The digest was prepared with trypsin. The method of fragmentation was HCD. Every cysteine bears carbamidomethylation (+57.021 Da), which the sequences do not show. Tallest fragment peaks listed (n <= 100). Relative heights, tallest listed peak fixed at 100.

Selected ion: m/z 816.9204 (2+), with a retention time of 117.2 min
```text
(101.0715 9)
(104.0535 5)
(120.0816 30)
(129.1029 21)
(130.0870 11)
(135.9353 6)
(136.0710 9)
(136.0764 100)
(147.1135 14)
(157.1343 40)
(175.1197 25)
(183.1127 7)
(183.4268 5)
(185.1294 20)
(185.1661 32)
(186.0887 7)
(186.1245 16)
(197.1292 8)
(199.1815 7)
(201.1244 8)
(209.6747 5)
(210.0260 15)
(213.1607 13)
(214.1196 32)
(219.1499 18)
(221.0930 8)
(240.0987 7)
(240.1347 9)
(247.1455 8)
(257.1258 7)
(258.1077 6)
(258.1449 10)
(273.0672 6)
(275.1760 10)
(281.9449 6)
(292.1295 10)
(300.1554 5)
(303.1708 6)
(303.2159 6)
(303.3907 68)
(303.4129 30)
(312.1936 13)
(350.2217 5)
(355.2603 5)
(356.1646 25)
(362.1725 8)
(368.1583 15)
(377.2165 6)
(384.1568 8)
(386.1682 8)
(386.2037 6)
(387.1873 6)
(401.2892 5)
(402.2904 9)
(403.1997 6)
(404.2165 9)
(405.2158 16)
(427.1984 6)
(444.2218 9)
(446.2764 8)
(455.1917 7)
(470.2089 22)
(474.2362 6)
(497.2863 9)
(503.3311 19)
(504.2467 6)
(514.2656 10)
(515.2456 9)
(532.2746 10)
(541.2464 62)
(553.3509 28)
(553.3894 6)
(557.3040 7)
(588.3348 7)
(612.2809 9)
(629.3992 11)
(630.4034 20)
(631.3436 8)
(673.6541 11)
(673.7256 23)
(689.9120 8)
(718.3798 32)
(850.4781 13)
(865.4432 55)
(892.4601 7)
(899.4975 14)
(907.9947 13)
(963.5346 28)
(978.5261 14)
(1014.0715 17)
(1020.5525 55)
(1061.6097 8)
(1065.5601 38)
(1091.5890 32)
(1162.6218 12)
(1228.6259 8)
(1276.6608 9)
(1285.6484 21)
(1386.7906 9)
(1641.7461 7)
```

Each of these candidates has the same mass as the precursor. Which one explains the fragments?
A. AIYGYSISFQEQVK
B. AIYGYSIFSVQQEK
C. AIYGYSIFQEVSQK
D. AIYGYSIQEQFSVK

Best fit: B
Match counts for b and y ions: 9 for A, 12 for B, 10 for C and 8 for D.

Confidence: 99%
Marked peaks:
  147.1135 y1
  404.2165 y3
  532.2746 y4
  631.3436 y5
  718.3798 y6
  865.4432 y7
  978.5261 y8
  1065.5601 y9
  1228.6259 y10
  1285.6484 y11
  185.1294 b2
  405.2158 b4
  129.1029 y1-H2O
  130.0870 y1-NH3
  258.1449 y2-H2O
  386.2037 y3-H2O
  387.1873 y3-NH3
  514.2656 y4-H2O
  515.2456 y4-NH3
  157.1343 a2
  368.1583 internal QQE-H2O
  384.1568 internal YGY
  386.1682 internal QQE
  101.0715 imm(Q)
  120.0816 imm(F)
  136.0764 imm(Y)